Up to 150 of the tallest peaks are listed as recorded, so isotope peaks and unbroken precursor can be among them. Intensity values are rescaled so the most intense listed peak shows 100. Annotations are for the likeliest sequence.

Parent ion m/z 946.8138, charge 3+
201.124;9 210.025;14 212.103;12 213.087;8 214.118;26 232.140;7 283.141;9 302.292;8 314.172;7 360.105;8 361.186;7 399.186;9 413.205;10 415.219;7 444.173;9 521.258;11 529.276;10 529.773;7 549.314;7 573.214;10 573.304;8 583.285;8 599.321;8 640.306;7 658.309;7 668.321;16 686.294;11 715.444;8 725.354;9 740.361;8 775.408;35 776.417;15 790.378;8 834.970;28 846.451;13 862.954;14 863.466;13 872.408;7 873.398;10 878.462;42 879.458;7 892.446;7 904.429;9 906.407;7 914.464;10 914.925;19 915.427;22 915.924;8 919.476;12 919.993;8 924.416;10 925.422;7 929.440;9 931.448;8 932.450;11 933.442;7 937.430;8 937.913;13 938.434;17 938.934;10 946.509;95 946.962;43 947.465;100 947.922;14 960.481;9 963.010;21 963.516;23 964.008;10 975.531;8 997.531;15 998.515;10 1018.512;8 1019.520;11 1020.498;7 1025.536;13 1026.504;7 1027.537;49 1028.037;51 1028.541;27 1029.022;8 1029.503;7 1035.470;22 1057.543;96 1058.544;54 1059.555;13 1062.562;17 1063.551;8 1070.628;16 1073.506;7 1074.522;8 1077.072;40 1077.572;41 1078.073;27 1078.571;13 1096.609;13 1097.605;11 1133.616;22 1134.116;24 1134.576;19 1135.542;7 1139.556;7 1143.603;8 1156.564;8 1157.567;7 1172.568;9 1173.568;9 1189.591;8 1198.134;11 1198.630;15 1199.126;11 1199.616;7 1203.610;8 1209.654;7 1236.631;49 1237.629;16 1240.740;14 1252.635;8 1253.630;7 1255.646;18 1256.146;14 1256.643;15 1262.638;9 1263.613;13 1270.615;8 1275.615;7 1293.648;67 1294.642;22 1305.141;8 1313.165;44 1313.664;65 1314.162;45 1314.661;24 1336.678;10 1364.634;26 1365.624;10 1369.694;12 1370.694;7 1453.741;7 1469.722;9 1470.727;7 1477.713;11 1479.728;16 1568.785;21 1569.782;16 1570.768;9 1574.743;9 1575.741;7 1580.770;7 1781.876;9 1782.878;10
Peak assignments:
m/z 549.314: y4
m/z 775.408: y6
m/z 846.451: y7
m/z 960.481: y8
m/z 1057.543: y9
m/z 529.276: y9^2+
m/z 1172.568: y10
m/z 1469.722: y13
m/z 1568.785: y14
m/z 862.954: y15^2+
m/z 963.010: y17^2+
m/z 1027.537: y18^2+
m/z 1077.072: y19^2+
m/z 1133.616: y20^2+
m/z 1198.134: y21^2+
m/z 1255.646: y22^2+
m/z 1313.165: y23^2+
m/z 214.118: b2
m/z 444.173: b4
m/z 573.214: b5
m/z 686.294: b6
m/z 1270.615: b11
m/z 1369.694: b12
m/z 1781.876: b16
m/z 415.219: y7-NH3^2+
m/z 1252.635: b11-H2O
m/z 725.354: b13-NH3^2+
m/z 931.448: b17-NH3^2+
m/z 283.141: int. PNA
m/z 360.105: int. DDE
m/z 413.205: int. PSLD
m/z 529.773: y9^2+ isotope
m/z 776.417: y6 isotope
m/z 963.516: y17^2+ isotope
m/z 1028.037: y18^2+ isotope
m/z 1028.541: y18^2+ 2nd isotope
m/z 1058.544: y9 isotope
m/z 1059.555: y9 2nd isotope
m/z 1077.572: y19^2+ isotope
m/z 1078.073: y19^2+ 2nd isotope
m/z 1078.571: y19^2+ 3rd isotope
m/z 1134.116: y20^2+ isotope
m/z 1173.568: y10 isotope
m/z 1198.630: y21^2+ isotope
m/z 1199.126: y21^2+ 2nd isotope
m/z 1253.630: b11-H2O isotope
m/z 1256.146: y22^2+ isotope
m/z 1256.643: y22^2+ 2nd isotope
m/z 1313.664: y23^2+ isotope
m/z 1314.162: y23^2+ 2nd isotope
m/z 1314.661: y23^2+ 3rd isotope
m/z 1370.694: b12 isotope
m/z 1470.727: y13 isotope
m/z 1569.782: y14 isotope
m/z 1782.878: b16 isotope
Suggested sequence: NVDDELVESIRVPSLDPNAPEVFQR 99%
Mods: none; Mass error: +0.0 ppm; Matched intensity: 46%; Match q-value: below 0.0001; Protein match: Predicted hydrolases or acyltransferases (Alpha/beta hydrolase superfamily) (Esi_0020_0119, D8LHX5); Taxon: Ectocarpus siliculosus; Observed mass: 2837.420 Da; Stretches of unproven order: N1-V2, S9-I10, P13-L15, P20-E21, V22-R25

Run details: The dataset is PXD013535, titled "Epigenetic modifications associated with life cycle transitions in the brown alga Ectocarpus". The specimen is from Ectocarpus siliculosus. Conditions of this sample: strain: Ec32; material: histones from isolated nuclei; extract: acid-extracted histones, SDS-PAGE gel band, protease digest. The protein sample was treated with trypsin for digestion. These are HCD spectra acquired on Q Exactive HF-X.